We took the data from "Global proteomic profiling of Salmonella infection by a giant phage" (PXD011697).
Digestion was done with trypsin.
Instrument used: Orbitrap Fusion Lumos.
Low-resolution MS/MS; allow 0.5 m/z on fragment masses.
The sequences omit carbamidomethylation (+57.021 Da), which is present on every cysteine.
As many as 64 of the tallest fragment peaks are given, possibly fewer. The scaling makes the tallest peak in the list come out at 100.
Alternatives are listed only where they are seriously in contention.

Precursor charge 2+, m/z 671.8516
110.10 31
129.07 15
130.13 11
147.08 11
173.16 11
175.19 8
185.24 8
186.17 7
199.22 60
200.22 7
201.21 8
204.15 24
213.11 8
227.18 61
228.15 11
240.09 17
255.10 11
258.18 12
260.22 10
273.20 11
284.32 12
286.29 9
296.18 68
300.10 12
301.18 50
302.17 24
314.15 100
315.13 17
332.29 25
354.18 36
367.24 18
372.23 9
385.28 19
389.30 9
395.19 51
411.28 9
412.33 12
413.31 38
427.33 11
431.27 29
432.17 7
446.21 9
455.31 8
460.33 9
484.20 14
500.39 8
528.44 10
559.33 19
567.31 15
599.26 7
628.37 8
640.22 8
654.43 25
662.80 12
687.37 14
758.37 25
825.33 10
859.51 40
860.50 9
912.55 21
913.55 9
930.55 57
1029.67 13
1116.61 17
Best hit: (+26.02)-EASVATAQQVQGK (prob. 0.90)
Calculated monoisotopic mass: 1341.6888 Da | Precursor error: -0.1 ppm | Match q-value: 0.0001
Annotation: y1-H2O at 129.07, y1 at 147.08, a2 at 199.22, y2 at 204.15, b2 at 227.18, a3 at 286.29, b3-H2O at 296.18, b3 at 314.15, y3 at 332.29, a4 at 385.28, b4-H2O at 395.19, b4 or y4-H2O at 413.31, y4 at 431.27, y4 M+1 at 432.17, b5 at 484.20, y5 at 559.33, b6-H2O at 567.31, a7 at 628.37, precursor-H2O++ at 662.80, y6 at 687.37, y7 at 758.37, y8 at 859.51, y8 M+1 at 860.50, b9 or y9-H2O at 912.55, y9 at 930.55, y10 at 1029.67, y11 at 1116.61